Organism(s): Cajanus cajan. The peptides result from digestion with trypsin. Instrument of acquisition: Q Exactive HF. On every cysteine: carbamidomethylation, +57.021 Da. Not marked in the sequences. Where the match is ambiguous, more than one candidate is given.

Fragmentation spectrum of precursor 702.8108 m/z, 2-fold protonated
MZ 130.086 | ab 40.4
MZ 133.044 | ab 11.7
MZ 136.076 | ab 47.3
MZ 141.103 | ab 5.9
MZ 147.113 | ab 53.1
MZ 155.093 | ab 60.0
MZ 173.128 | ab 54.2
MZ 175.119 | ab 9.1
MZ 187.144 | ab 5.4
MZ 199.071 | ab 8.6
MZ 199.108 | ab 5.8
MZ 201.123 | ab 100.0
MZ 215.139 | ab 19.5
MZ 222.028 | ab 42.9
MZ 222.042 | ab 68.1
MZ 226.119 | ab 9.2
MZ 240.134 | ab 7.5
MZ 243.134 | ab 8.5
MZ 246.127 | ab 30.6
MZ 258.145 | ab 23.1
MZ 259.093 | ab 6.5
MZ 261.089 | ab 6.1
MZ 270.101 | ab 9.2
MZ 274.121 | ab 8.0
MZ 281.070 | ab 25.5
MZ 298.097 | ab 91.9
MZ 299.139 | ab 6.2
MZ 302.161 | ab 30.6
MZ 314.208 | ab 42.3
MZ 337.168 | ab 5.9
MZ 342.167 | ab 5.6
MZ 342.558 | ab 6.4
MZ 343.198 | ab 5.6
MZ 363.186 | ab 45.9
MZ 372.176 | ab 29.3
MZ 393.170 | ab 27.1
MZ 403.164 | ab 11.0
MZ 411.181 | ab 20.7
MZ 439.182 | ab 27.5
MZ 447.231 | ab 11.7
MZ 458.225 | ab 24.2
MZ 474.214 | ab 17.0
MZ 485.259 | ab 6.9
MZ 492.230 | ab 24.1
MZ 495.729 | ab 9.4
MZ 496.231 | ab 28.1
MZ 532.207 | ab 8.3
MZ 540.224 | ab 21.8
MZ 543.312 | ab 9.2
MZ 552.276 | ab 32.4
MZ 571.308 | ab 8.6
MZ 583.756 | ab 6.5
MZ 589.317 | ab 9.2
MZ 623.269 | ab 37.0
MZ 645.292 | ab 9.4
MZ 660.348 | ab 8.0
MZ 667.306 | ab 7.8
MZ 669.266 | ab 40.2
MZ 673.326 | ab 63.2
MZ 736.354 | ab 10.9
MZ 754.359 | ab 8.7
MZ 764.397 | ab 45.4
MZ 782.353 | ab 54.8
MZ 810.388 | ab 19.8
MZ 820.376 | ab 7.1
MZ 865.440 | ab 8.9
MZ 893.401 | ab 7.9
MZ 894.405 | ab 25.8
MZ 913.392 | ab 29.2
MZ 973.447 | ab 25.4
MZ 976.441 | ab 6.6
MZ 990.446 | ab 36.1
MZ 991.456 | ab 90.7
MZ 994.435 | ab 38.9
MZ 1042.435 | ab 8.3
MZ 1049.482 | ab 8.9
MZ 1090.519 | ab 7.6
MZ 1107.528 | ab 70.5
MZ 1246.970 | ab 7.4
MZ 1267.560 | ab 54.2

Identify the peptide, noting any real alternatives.
HCIEELMESEK (very strong)

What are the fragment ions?
y1-NH3 130.086 | Imm-C(cam) 133.044 | y1 147.113 | y2-H2O 258.145 | a2 270.101 | b2 298.097 | y3 363.186 | internal-IEE 372.176 | b3-H2O 393.170 | internal-CIE 403.164 | b3 411.181 | y4-H2O 474.214 | internal-IEEL 485.259 | y4 492.230 | internal-CIEE 532.207 | b4 540.224 | y5 623.269 | b5 669.266 | y6 736.354 | a6 754.359 | b6 782.353 | b7 913.392 | y8 994.435 | b8 1042.435 | y9 1107.528 | y10 1267.560
Probably mixed in: LRDFGACQTFVHPESQGR, 3+, precursor 702.34. Ions: y1 175.119 | y4 447.231 | b6 660.348 | y6 673.326 | y7 810.388 | b7 820.376 | b9 1049.482